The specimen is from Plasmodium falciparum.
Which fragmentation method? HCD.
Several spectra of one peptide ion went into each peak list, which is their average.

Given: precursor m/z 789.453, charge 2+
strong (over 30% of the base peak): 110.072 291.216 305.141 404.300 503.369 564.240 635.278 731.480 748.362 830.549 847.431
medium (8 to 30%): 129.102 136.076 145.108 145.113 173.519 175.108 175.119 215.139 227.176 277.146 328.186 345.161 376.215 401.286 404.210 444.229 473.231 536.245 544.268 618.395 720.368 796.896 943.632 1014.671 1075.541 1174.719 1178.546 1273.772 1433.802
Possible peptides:
  [iTRAQ4plex]-C[Carbamidomethyl]VC[Carbamidomethyl]AIVLDVIK[iTRAQ4plex] (very strong)
Modifications: an iTRAQ 4-plex tag on the N-terminus, carbamidomethylation on C1, carbamidomethylation on C3 and an iTRAQ 4-plex tag on K11
Chemical formula: C64[13C]6H124N16[15N]2O18S2
Monoisotopic mass: 1576.8924 Da
Intensity explained: 76%
Residues the ladder does not order: none
Matched peaks: y1 291.216 | b5 748.362 | b4 635.278 | b1 305.141 | y3 503.369 | y2 404.300 | y6 830.549 | b6 847.431 | b3 564.240 | y5 731.480 | y4 618.395 | b2 404.210 | b8 1075.541 | y7 943.632 | tag ion 145.108 | a1 277.146 | y8 1014.671 | y10 1273.772 | internal VLD 328.186 | a3 536.245 | internal C[Carbamidomethyl]AI 345.161 | internal VC[Carbamidomethyl]AI 444.229 | a2 376.215 | a5 720.368